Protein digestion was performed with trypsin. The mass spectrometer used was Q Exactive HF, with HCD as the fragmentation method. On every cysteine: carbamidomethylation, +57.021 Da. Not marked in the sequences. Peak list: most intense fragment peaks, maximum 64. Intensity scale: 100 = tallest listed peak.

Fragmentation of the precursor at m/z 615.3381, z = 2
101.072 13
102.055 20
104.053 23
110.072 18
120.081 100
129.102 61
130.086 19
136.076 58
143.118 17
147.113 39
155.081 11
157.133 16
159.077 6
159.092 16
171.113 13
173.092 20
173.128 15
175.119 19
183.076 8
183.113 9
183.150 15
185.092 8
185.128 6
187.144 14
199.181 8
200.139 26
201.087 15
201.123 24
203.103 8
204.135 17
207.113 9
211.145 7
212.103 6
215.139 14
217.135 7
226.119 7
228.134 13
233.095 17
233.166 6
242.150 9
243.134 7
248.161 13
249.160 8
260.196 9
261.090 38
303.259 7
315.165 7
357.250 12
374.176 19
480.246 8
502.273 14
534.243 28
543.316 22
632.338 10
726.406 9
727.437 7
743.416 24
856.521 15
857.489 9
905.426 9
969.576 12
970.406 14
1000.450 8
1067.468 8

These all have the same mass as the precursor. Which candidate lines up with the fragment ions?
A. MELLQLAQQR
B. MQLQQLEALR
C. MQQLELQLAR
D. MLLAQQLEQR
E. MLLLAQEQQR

Choose A, MELLQLAQQR. b and y ions matched in the spectrum: 6 for A, 2 for B, 1 for C, 1 for D and 1 for E.

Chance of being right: 0.99
Peaks accounted for: 101.072 Q immonium, 102.055 E immonium, 104.053 M immonium, 175.119 y1, 233.095 a2, 261.090 b2, 374.176 b3, 502.273 y4, 743.416 y6, 969.576 y8